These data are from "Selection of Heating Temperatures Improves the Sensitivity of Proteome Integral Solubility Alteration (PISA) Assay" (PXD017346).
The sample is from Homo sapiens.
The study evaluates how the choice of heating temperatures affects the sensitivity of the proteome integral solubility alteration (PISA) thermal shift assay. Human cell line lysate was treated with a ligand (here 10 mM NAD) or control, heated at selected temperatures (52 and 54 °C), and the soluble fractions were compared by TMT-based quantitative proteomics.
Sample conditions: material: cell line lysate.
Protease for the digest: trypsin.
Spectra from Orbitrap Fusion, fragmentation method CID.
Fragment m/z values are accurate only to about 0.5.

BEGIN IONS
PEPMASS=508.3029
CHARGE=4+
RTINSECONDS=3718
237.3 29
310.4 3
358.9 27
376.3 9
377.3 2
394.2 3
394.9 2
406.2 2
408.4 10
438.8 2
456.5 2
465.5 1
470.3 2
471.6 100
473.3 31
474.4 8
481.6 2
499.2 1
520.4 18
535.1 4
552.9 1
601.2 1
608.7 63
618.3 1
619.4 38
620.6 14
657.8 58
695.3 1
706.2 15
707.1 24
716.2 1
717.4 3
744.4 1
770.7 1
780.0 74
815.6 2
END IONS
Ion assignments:
* 376.3 = y1 +K[TMT6plex]
* 473.3 = y2 +P
* 237.3 = y2++
* 717.4 = y4 +PF
* 535.1 = y7++ +THL
* 608.7 = y8++ +F
* 406.2 = y8+++
* 471.6 = y10+++ +PV
* 520.4 = y11+++ +F
* 619.4 = b3 +[TMT6plex]-ELF
* 408.4 = b5++ +PV
* 657.8 = y9++ or b9++
* 706.2 = b10++ or y10++
* 377.3 = y1 isotope
* 474.4 = y2 isotope
* 620.6 = b3 isotope
Interpretation: [TMT6plex]-ELFPVFTHLPFPK[TMT6plex] (confidence 0.99)
PTMs: a TMT 6/10/11-plex tag on the N-terminus and a TMT 6/10/11-plex tag on K13 | Precursor error: +0.9 ppm | Backbone bonds with an ion: 7 of 12 | Protein: Bombesin receptor-activated protein C6orf89 (C6orf89, Q6UWU4) | Location: 244-256 | Taxon: Homo sapiens | Precursor neutral mass: 2029.182 Da | Order not fixed by the main ion series: E1-L2, P4-V5, T7-L9, P10-F11